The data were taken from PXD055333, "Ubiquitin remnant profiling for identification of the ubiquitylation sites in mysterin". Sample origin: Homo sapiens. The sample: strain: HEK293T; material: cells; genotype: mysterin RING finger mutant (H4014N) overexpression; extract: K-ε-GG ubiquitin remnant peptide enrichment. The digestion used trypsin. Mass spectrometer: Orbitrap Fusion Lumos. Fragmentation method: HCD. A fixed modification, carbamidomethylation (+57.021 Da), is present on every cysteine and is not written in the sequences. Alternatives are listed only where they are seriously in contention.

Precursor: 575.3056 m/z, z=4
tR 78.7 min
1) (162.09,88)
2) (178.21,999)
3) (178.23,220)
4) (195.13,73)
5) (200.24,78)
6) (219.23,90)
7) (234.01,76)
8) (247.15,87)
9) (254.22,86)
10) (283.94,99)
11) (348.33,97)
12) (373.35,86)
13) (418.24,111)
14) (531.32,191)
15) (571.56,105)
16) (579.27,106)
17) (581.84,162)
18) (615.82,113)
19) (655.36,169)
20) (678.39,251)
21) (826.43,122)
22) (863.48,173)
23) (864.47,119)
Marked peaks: 418.24 is y3; 531.32 is y4; 581.84 is y10++; 655.36 is y11++; 678.39 is y5; 826.43 is b6; 863.48 is y7
Shortlist:
* K(+114.04)RQPDSYFSVLNAFIDRK, good, 90%
Modified residues: a diglycine remnant of ubiquitin on K1; Error: +0.7 ppm; Bond coverage: 7 of 17; Protein match: Cysteine protease ATG4B (ATG4B, Q9Y4P1); Organism: Homo sapiens; Measured neutral mass: 2297.193 Da; Stretches of unproven order: K1-S6, S9-L11, N12-A13, D16-K18